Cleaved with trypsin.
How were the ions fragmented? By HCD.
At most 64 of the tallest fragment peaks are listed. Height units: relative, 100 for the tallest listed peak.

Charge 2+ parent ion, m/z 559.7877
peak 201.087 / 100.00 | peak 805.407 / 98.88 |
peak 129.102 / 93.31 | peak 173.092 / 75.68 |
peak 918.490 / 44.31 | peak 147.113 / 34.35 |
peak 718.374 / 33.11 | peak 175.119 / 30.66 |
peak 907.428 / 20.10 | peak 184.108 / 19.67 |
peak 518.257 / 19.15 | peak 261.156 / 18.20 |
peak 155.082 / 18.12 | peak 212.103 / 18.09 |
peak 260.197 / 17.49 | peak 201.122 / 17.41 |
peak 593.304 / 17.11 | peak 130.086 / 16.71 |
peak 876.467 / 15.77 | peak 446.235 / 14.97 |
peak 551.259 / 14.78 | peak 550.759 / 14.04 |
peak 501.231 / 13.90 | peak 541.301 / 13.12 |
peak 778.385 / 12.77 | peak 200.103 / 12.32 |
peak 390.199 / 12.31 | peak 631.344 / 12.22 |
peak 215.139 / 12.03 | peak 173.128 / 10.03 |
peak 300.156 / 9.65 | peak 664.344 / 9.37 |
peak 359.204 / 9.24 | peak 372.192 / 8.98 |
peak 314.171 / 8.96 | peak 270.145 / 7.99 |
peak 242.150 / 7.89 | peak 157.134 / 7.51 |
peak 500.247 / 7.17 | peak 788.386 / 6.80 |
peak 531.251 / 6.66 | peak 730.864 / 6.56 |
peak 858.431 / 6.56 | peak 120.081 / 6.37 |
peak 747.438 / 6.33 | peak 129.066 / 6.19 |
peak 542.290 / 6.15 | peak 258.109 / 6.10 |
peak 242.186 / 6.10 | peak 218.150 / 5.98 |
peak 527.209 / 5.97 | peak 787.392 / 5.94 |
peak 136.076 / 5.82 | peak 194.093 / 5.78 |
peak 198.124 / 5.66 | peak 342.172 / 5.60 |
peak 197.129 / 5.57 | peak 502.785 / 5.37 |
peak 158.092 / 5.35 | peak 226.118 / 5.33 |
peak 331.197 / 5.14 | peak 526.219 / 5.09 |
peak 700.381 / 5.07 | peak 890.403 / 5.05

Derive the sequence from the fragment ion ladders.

Precursor m/z = 559.7877, charge = 2+, neutral mass = 1117.561 Da.

Reading from the C-terminal end, the y series starts at water plus a proton (19.018):
y1 147.113: +128.095 = K
y2 261.156: +114.043 = N
y3 390.199: +129.043 = E
y4 518.257: +128.058 = Q
y5 631.344: +113.087 = L/I
y6 718.374: +87.030 = S
y7 805.407: +87.033 = S
y8 918.490: +113.083 = L/I
From: last y ion; to: whole peptide (MH+); difference: 200.08 = a gap (could be A + E, or C + P, in either order)

Start at 1.007 (a proton) and follow the b series from the N-terminus:
b2 201.087: +200.080 = a gap (could be A + E, or C + P, in either order)
b3 314.171: +113.084 = L/I

The steps fix (200.080 Da)LSSLQENK, where a mass stands for residues that they leave open. L = Leu or Ile.

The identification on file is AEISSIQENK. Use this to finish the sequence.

AE weighs 200.080, for the gap of 200.080.
Its calculated mass is 1117.562 Da, and the precursor gives 1117.561.

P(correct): 0.99
What each peak is:
y_1 +K 147.113
y_2 +N 261.156
y_3 +E 390.199
y_4 +Q 518.257
y_5 +I 631.344
y_6 +S 718.374
y_7 +S 805.407
y_8 +I 918.490
b_2 +AE 201.087
b_3 +I 314.171
y_1-18 129.102
y_1-17 130.086
y_3-18 372.192
y_4-18 500.247
y_4-17 501.231
y_7-18 787.392
y_7-17 788.386
a_2 173.092
internal-IS-28 173.128
internal-IS 201.122
internal-IQ 242.150
internal-QE 258.109